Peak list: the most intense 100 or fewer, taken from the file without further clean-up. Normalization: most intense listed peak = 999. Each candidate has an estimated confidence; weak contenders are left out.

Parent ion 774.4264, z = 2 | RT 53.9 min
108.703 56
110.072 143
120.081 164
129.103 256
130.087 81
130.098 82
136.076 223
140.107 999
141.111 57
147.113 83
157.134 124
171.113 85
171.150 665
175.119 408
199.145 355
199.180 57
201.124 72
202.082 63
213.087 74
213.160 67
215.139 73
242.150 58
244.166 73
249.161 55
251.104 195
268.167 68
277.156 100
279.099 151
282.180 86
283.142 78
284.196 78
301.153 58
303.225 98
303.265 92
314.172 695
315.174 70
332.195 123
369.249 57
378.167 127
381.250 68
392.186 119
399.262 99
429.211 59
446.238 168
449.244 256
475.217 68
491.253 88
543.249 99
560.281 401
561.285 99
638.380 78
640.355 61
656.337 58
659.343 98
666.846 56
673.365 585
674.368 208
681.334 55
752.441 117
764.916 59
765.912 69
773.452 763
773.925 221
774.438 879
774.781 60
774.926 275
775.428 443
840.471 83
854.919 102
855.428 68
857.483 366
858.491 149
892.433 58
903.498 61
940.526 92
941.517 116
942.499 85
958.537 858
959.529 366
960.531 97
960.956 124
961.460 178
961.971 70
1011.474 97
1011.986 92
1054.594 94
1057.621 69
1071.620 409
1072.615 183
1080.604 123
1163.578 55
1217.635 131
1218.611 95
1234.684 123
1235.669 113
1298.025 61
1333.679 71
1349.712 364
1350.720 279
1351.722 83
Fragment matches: 147.113 -> y1+ +K, 332.195 -> y3+ +GQ, 446.238 -> y4+ +N, 560.281 -> y5+ +N, 673.365 -> y6+ +L, 857.483 -> y7+ +K[+56.0262], 958.537 -> y8+ +T, 1071.620 -> y9+ +L, 1234.684 -> y10+ +Y, 1349.712 -> y11+ +D, 199.145 -> b2+ +VV, 314.172 -> b3+ +D, 129.103 -> y1-H2O+, 130.087 -> y1-NH3+, 429.211 -> y4-NH3+, 656.337 -> y6-NH3+, 940.526 -> y8-H2O+, 941.517 -> y8-NH3+, 1054.594 -> y9-NH3+, 666.846 -> y11-NH3++, 171.150 -> a2+, 765.912 -> parent-NH3++, 215.139 -> int(LT), 249.161 -> int(YL-CO), 251.104 -> int(DY-CO), 277.156 -> int(YL), 279.099 -> int(DY), 378.167 -> int(VDY), 381.250 -> int(LTK[+56.0262]-H2O), 392.186 -> int(DYL), 399.262 -> int(LTK[+56.0262]), 491.253 -> int(VDYL), 136.076 -> immonium Y, 315.174 -> b3+ 13C, 561.285 -> y5+ 13C, 674.368 -> y6+ 13C, 858.491 -> y7+ 13C, 1072.615 -> y9+ 13C, 1350.720 -> y11+ 13C, 1351.722 -> y11+ 13C2
Top candidate: VVDYLTK[+56.0262]LNNGQK (prob. 90%)
Modifications: propionylation on K7; Formula: C69H114N18O22; Calculated monoisotopic mass: 1546.8355 Da; Error: +1.8 ppm; Intensity explained: 49%; Protein's organism: Homo sapiens

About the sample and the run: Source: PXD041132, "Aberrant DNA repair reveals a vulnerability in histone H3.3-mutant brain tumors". The sample is from Homo sapiens. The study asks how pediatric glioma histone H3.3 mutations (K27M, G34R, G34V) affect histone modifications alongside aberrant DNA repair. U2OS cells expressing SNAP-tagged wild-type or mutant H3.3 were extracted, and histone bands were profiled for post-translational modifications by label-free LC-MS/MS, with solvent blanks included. Conditions of this sample: strain: U2OS; material: cells (histone gel bands from total extract). Proteolysis was carried out with trypsin. The peptide ions were fragmented by HCD; the mass spectrometer was Q Exactive HF.